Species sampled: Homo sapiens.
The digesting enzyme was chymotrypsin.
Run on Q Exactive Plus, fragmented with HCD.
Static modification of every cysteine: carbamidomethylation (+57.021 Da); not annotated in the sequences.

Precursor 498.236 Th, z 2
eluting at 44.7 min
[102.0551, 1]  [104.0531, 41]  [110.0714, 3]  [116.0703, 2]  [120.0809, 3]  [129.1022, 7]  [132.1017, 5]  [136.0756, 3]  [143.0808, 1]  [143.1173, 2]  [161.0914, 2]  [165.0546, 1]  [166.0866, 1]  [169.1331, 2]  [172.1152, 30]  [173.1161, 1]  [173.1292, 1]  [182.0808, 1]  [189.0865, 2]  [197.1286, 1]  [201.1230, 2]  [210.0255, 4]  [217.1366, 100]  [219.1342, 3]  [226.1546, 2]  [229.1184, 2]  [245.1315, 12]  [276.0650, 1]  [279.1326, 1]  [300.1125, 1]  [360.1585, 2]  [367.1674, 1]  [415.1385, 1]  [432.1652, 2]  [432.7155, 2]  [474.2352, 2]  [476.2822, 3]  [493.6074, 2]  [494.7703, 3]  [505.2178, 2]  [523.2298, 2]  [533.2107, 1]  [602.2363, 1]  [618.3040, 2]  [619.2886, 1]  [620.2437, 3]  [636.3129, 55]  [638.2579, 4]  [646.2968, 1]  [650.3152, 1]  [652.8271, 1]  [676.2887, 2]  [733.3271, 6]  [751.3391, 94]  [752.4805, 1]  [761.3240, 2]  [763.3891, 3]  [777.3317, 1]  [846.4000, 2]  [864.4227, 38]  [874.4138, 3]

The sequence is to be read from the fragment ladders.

The neutral mass is 994.457 Da for the 2+ precursor at m/z 498.236.

y series read C-terminus first; origin at water plus a proton (19.018):
y1 132.1017: +113.0839 = L/I
y2 219.1342: +87.0325 = S
y4 476.2822: +257.1480 = possibly E + K, or R + T
y5 636.3129: +160.0307 = C(+57.02)
y6 751.3391: +115.0262 = D
y7 864.4227: +113.0836 = L/I
The last y ion falls 131.04 short of MH+, which corresponds to M

Start at 1.007 (a proton) and follow the b series from the N-terminus:
b2 245.1315: +244.1242 = possibly F + P, or L/I + M
b3 360.1585: +115.0270 = D
b5 676.2887: +316.1302 = possibly C(+57.02) + R
b6 777.3317: +101.0430 = T
Subtracting water and the last b ion from MH+: 200.12 = possibly L/I + S, or T + V

Given the precursor mass, the b ion at 676.2887 and the y ion at 476.2822 break bonds that are 156.10 apart: R

The peptide in the match is MLDCRTSL, at 994.458 Da by calculation. Telling L from I takes more than these masses.

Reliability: 0.99
What each peak is: {"132.1017": "y1+", "219.1342": "y2+", "476.2822": "y4+", "636.3129": "y5+", "751.3391": "y6+", "864.4227": "y7+", "432.7155": "y7++", "245.1315": "b2+", "360.1585": "b3+", "676.2887": "b5+", "777.3317": "b6+", "201.1230": "y2-H2O+", "618.3040": "y5-H2O+", "619.2886": "y5-NH3+", "733.3271": "y6-H2O+", "367.1674": "y6-H2O++", "217.1366": "a2+", "161.0914": "int(TS-CO)", "189.0865": "int(TS)", "229.1184": "int(LD)", "276.0650": "int(DC)", "432.1652": "int(DCR)", "505.2178": "int(CRTS)", "533.2107": "int(DCRT)", "104.0531": "immonium M"}